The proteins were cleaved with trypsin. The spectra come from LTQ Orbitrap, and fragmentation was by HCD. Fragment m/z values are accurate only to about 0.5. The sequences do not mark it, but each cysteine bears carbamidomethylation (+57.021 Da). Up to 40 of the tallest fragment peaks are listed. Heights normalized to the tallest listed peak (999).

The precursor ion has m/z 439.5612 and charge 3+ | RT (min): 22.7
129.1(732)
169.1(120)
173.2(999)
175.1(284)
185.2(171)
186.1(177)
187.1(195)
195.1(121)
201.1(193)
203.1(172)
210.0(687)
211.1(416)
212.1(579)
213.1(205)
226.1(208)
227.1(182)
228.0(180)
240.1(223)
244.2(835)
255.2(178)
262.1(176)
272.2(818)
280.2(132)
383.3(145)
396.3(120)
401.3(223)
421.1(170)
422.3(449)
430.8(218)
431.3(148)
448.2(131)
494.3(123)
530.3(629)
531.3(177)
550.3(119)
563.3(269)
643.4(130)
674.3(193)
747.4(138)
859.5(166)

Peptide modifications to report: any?
No.

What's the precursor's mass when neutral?
Using (m/z − 1.00728) × 3, the mass is 1315.662 Da.

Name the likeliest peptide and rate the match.
- SLEKDTLEEPR: confident, 99%

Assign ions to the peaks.
a2 at 173.2; y1 at 175.1; b2 at 201.1; y2-NH3 at 255.2; y2 at 272.2; y3-H2O at 383.3; y3 at 401.3; y8++ at 494.3; y4 at 530.3; y4 isotope at 531.3; y5 at 643.4; b6 at 674.3; y7 at 859.5

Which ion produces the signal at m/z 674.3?
m/z 674.3 = b6; the first 6 residues (SLEKDT), charge 1+.

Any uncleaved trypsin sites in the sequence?
The enzyme failed to cut after K4, giving a count of 1.